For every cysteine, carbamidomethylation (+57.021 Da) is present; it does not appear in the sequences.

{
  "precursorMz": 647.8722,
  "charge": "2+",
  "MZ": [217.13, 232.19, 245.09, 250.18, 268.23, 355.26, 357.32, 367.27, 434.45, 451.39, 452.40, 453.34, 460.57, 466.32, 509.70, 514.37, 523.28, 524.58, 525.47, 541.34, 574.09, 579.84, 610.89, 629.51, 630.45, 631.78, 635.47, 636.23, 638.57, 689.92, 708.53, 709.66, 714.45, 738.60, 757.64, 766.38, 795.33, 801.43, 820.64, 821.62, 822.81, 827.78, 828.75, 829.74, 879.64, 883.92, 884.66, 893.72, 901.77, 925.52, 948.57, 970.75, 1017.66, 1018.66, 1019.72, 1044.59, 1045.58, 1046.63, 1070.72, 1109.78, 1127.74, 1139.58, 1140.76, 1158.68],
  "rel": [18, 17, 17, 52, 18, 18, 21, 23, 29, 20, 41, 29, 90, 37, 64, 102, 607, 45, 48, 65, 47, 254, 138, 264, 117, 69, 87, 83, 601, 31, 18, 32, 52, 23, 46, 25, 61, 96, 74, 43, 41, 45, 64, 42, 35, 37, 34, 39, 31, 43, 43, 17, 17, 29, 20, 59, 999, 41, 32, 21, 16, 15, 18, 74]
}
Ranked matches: {"K(+8.01)IPFSPEYVAK(+8.01)": 0.99}
Mods: a heavy SILAC label on K1 and a heavy SILAC label on K11; Elemental formula: C50[13C]12H95N9[15N]4O16; Theoretical neutral mass: 1293.7304 Da; Share of listed intensity explained: 56%; Bond coverage: 5 of 10; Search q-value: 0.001; From protein: ComE operon protein 2 (comEB, A0A0H3K8F5); Organism: Staphylococcus aureus; Measured neutral mass: 1293.730 Da
Ions assigned: b2-18 = 232.19 | b2 = 250.18 | a4 = 466.32 | y9-18^2 = 514.37 | y9^2 = 523.28 | y10^2 = 579.84 | p-18^2 = 638.57 | y6 = 714.45 | y7 = 801.43 | y8 = 948.57 | y9 = 1045.58 | y9 iso1 = 1046.63 | y10 = 1158.68

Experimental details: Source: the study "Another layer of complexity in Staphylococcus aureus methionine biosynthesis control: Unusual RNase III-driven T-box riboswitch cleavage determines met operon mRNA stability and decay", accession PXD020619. Biological source: Staphylococcus aureus subsp. aureus str. Newman. The sample: strain: Newman; material: cells; medium: chemically defined medium without methionine; treatment: methionine addition after methionine deprivation; dose: 10 mM methionine. Proteins were proteolysed with trypsin. Low-resolution MS/MS; allow 0.5 m/z on fragment masses.